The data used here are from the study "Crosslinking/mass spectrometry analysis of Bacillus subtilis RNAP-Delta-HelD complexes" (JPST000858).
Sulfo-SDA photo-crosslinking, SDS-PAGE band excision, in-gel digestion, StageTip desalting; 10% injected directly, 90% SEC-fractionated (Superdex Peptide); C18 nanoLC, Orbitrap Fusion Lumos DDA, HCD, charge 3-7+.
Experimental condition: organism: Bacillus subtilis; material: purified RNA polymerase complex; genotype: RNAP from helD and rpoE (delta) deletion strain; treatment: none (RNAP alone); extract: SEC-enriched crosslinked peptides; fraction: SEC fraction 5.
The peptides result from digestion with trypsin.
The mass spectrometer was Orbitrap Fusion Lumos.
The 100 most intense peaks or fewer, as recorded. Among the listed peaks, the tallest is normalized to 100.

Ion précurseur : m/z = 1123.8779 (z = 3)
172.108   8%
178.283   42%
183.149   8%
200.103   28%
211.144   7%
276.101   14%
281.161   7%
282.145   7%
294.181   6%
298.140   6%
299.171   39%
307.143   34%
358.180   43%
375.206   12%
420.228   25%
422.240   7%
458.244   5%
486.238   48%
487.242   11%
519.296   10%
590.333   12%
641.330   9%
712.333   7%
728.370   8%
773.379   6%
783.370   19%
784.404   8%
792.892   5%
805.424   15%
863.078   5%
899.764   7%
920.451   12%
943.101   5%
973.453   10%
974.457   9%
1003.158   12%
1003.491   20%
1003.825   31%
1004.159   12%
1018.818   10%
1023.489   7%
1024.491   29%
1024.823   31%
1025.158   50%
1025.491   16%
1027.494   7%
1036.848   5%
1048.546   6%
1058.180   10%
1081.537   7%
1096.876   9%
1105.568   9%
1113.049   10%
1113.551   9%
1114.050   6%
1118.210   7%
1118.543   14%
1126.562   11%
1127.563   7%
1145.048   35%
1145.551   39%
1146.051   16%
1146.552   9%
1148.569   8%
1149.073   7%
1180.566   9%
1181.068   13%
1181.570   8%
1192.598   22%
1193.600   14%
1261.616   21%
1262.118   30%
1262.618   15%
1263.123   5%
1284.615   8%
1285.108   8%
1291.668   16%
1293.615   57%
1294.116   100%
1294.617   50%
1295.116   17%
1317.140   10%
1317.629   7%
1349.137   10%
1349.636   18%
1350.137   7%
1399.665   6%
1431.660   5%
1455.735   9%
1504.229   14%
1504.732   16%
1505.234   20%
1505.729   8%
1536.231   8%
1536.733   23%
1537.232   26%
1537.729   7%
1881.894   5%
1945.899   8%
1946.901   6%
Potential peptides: {"QAVPLM(ox)QPEAPFVGTGM(ox)EYVSGKDSGAAVIC(cam)K": "near certain"}
Modified residues: oxidation on M6, oxidation on M17 and carbamidomethylation on C31
Formula: C146H233N37O48S3
Precursor error: +0.8 ppm
Explained intensity: 80%
Precursor neutral mass: 3368.612 Da
Labelled peaks:
307.143,y2
420.228,y3
519.296,y4
590.333,y5
805.424,y8
920.451,y9
1048.546,y10
1105.568,y11
1192.598,y12
1291.668,y13
1945.899,y19
973.453,y19^2+
1145.048,y22^2+
1180.566,y23^2+
1293.615,y25^2+
1536.231,y29^2+
1024.491,y29^3+
200.103,b2
299.171,b3
784.404,b7
1081.537,b10
1881.894,y19-CH4SO
1113.049,y22-CH4SO^2+
1148.569,y23-CH4SO^2+
1261.616,y25-CH4SO^2+
1284.615,y25-H2O^2+
1349.137,y26-NH3^2+
1504.229,y29-CH4SO^2+
281.161,b3-H2O
282.145,b3-NH3
172.108,a2
1118.210,precursor-NH3^3+
183.149,internal PL-CO
211.144,internal PL
276.101,internal M(ox)Q
298.140,internal PEA
358.180,internal PLM(ox)
486.238,internal PLM(ox)Q
641.330,internal PEAPFV
712.333,internal PLM(ox)QPE
487.242,internal PLM(ox)Q isotope
1024.823,y29^3+ isotope
1025.158,y29^3+ 2nd isotope
1025.491,y29^3+ 3rd isotope
1113.551,y22-CH4SO^2+ isotope
1114.050,y22-CH4SO^2+ 2nd isotope
1118.543,precursor-NH3^3+ isotope
1145.551,y22^2+ isotope
1146.051,y22^2+ 2nd isotope
1146.552,y22^2+ 3rd isotope
1149.073,y23-CH4SO^2+ isotope
1181.068,y23^2+ isotope
1181.570,y23^2+ 2nd isotope
1193.600,y12 isotope
1262.118,y25-CH4SO^2+ isotope
1262.618,y25-CH4SO^2+ 2nd isotope
1263.123,y25-CH4SO^2+ 3rd isotope
1285.108,y25-H2O^2+ isotope
1294.116,y25^2+ isotope
1294.617,y25^2+ 2nd isotope
1295.116,y25^2+ 3rd isotope
1349.636,y26-NH3^2+ isotope
1350.137,y26-NH3^2+ 2nd isotope
1504.732,y29-CH4SO^2+ isotope
1505.234,y29-CH4SO^2+ 2nd isotope
1505.729,y29-CH4SO^2+ 3rd isotope
1536.733,y29^2+ isotope
1537.232,y29^2+ 2nd isotope
1537.729,y29^2+ 3rd isotope
1946.901,y19 isotope